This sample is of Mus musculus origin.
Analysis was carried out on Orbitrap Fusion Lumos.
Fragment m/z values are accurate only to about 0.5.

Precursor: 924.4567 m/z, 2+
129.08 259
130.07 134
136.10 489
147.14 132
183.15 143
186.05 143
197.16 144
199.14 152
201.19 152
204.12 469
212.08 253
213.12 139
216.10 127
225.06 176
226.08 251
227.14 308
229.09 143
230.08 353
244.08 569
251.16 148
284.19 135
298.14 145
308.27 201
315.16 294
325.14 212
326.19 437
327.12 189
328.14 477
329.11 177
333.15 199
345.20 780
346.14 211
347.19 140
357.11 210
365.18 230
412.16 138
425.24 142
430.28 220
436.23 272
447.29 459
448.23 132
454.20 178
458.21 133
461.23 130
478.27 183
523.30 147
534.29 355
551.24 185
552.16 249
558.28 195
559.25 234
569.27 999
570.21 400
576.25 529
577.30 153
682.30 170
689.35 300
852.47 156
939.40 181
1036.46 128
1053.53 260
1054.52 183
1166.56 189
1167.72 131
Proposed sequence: [Ammonia-loss]-QLTQDLLNSYIENEGK
Assignment confidence: 0.99
Theoretical neutral mass: 1846.8949 Da; Cleavages seen: 14 of 15; Source protein: Heat shock 70 kDa protein 4L (Hspa4l, P48722); Protein positions: 591-606; Protein's organism: Mus musculus; Measured neutral mass: 1846.899 Da; Residues the ladder does not order: Q1-L2
Assigned peaks: 569.27 = b5; 576.25 = y5; 136.10 = Y immonium; 204.12 = y2; 447.29 = y4; 326.19 = b3; 570.21 = b5 M+1; 689.35 = y6; 315.16 = y3-H2O; 436.23 = b4-H2O; 1053.53 = y9; 129.08 = y1-H2O; 552.16 = b5-NH3; 559.25 = y5-NH3; 308.27 = b3-H2O; 333.15 = y3; 558.28 = y5-H2O; 1166.56 = y10; 551.24 = b5-H2O; 1054.52 = y9 M+1; 939.40 = y8; 454.20 = b4; 225.06 = b2; 682.30 = b6; 852.47 = y7; 577.30 = y5 M+1; 298.14 = a3; 197.16 = a2; 186.05 = y2-H2O; 147.14 = y1; 448.23 = y4 M+1; 1167.72 = y10 M+1; 1036.46 = y9-NH3